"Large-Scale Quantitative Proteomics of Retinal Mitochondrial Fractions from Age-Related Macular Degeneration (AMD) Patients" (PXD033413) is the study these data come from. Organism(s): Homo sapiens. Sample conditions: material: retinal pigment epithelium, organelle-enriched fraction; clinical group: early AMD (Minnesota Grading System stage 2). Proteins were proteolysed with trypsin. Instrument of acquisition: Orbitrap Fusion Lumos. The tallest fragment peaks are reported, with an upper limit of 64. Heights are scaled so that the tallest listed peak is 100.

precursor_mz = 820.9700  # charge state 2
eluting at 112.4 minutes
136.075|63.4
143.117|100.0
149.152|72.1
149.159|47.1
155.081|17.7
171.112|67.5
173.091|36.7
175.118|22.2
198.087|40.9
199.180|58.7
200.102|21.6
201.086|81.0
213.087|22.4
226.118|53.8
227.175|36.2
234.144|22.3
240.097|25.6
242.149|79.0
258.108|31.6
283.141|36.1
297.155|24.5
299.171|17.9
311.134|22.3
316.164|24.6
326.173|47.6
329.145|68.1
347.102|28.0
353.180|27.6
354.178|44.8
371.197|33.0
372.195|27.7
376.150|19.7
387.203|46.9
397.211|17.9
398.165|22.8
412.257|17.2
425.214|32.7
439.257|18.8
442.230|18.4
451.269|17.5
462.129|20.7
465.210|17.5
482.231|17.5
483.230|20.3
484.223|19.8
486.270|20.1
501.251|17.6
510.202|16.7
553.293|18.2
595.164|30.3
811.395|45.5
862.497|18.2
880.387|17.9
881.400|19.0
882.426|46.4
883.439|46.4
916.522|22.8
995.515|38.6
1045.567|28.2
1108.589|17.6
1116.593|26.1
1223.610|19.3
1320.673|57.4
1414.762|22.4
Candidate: LIANLAEHILFTASK (probable, 90%)
Elemental formula: C76H125N19O21 | Calculated monoisotopic mass: 1639.9297 Da | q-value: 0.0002 | Neutral mass: 1639.925 Da
Fragment ions:
136.075|63.4 none
143.117|100.0 none
149.152|72.1 none
149.159|47.1 none
155.081|17.7 none
171.112|67.5 none
173.091|36.7 none
175.118|22.2 none
198.087|40.9 none
199.180|58.7 a2
200.102|21.6 none
201.086|81.0 none
213.087|22.4 none
226.118|53.8 none
227.175|36.2 b2
234.144|22.3 y2
240.097|25.6 none
242.149|79.0 none
258.108|31.6 none
283.141|36.1 none
297.155|24.5 none
299.171|17.9 none
311.134|22.3 none
316.164|24.6 none
326.173|47.6 none
329.145|68.1 none
347.102|28.0 none
353.180|27.6 none
354.178|44.8 none
371.197|33.0 none
372.195|27.7 none
376.150|19.7 none
387.203|46.9 none
397.211|17.9 none
398.165|22.8 none
412.257|17.2 b4
425.214|32.7 none
439.257|18.8 none
442.230|18.4 none
451.269|17.5 none
462.129|20.7 none
465.210|17.5 none
482.231|17.5 none
483.230|20.3 none
484.223|19.8 none
486.270|20.1 none
501.251|17.6 none
510.202|16.7 none
553.293|18.2 y5
595.164|30.3 none
811.395|45.5 none
862.497|18.2 none
880.387|17.9 none
881.400|19.0 none
882.426|46.4 none
883.439|46.4 none
916.522|22.8 y8
995.515|38.6 none
1045.567|28.2 y9
1108.589|17.6 none
1116.593|26.1 y10
1223.610|19.3 none
1320.673|57.4 none
1414.762|22.4 y13
Probable co-eluting peptide: GVYPDLLATSGDYLR [z=2] - 175.118: y1; 811.395: y7; 882.426: y8; 995.515: y9; 1108.589: y10; 1320.673: y12